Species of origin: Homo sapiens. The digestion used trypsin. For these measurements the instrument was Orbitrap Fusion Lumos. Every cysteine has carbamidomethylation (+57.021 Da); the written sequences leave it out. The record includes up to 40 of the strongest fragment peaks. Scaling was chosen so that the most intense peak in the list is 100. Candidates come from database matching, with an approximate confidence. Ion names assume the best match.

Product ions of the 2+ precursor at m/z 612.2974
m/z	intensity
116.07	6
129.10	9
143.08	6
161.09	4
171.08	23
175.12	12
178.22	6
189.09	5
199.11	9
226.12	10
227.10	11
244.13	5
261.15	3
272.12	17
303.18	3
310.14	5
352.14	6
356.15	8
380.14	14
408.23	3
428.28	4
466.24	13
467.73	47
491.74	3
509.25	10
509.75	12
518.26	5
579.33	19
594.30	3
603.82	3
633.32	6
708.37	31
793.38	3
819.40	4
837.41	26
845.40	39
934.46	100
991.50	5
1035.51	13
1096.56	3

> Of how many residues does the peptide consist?
10 residues in total.

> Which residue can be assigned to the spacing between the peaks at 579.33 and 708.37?
The peaks are 129.04 apart, matching glutamate (E) with residue mass 129.04.

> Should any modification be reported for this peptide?
Modifications to report: none.

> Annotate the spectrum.
175.12 [y1], 303.18 [y2], 466.24 [y3], 579.33 [y4], 708.37 [y5], 837.41 [y6], 934.46 [y7], 467.73 [y7^2], 1035.51 [y8], 518.26 [y8^2], 189.09 [b2], 819.40 [y6-H2O], 509.25 [y8-H2O^2], 171.08 [b2-H2O], 272.12 [b3-H2O], 161.09 [a2], 199.11 [TP internal], 227.10 [PE internal], 356.15 [PEE internal], 509.75 [y8-H2O^2 13C]

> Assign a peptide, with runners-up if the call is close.
STTPEELYQR - 99%

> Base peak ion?
It is y7 at m/z 934.46: the last 7 residues (PEELYQR), charge 1+.

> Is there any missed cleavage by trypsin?
The peptide contains none.

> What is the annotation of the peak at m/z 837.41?
m/z 837.41 is assigned as y6, that is, the last 6 residues (EELYQR), charge 1+.

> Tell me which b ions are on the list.
b2.